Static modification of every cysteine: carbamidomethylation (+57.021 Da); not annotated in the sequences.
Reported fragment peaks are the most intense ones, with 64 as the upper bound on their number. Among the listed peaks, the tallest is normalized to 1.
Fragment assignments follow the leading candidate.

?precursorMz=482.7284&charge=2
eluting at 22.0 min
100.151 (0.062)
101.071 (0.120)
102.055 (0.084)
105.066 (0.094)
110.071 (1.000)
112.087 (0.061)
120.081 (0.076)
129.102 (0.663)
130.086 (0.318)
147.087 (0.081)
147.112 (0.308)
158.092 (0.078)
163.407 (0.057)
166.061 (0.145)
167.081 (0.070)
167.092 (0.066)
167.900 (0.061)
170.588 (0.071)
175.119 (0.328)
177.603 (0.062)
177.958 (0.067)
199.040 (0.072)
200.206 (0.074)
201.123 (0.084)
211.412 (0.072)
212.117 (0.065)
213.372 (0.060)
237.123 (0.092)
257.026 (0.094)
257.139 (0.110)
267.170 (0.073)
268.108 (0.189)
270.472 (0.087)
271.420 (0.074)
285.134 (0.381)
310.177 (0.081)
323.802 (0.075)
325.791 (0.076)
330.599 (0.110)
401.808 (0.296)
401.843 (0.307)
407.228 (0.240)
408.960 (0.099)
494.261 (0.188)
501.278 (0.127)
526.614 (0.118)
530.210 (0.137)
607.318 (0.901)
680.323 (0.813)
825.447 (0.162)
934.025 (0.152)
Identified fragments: y1 +K = 147.11, y2 +Y = 310.18, y3 +P = 407.23, y4 +S = 494.26, y6 +GE = 680.32, b2 +FH = 285.13, y1-H2O = 129.10, y1-NH3 = 130.09, a2 = 257.14, E immonium = 102.06, H immonium = 110.07, F immonium = 120.08
Shortlist: {"FHGESPYK": "99%"}
Monoisotopic mass: 963.4450 Da; Cleavages seen: 5 of 7; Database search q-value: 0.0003; Precursor neutral mass: 963.442 Da; Stretches of unproven order: F1-H2, G3-E4

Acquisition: The sample comes from Schistosoma mansoni. Sample conditions: material: esophageal fragment of adult worm; time: adult, 45 days after mouse infection. The protease here was trypsin. MS instrument: Q Exactive HF.